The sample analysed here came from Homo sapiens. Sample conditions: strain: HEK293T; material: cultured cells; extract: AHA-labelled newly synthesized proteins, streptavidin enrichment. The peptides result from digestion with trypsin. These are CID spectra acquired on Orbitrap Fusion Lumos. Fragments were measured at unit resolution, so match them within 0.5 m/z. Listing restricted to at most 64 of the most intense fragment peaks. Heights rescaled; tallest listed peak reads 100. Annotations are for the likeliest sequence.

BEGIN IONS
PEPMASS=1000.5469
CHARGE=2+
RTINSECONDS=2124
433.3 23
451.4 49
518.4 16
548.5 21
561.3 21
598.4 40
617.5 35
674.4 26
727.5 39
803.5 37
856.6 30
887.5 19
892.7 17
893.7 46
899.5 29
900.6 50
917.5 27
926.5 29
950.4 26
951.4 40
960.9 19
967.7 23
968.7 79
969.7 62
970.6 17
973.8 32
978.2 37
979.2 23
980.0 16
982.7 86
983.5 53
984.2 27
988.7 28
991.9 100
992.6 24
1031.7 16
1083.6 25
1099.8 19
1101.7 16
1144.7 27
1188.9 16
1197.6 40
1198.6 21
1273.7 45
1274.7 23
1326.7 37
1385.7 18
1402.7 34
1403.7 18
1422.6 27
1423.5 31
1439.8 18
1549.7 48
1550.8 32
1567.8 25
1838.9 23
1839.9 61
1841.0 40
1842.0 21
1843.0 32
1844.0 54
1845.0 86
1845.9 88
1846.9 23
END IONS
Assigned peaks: b1 = 433.3 | y1 = 451.4 | b2 = 561.3 | y2 = 598.4 | b3 = 674.4 | y3 = 727.5 | b4 = 803.5 | y4 = 856.6 | b5-H2O = 899.5 | b5 = 917.5 | precursor-H2O++ = 991.9 | b6 = 1031.7 | y6 = 1083.6 | b7 = 1144.7 | y7 = 1197.6 | y7 iso1 = 1198.6 | b8 = 1273.7 | b8 iso1 = 1274.7 | y8 = 1326.7 | b9-NH3 = 1385.7 | b9 = 1402.7 | b9 iso1 = 1403.7 | y9 = 1439.8 | b10 = 1549.7 | b10 iso1 = 1550.8 | y10 = 1567.8
First choice: [TMTpro]-QQLENNLEEFK[TMTpro]
Match confidence: 99%
Next best: nothing close
Mods: a TMTpro tag on the N-terminus and a TMTpro tag on K11
Calculated mass: 1999.0872 Da
Precursor error: -3.9 ppm
Protein match: Centromere protein F (CENPF, P49454)
Location: 447-457
Stretches of unproven order: none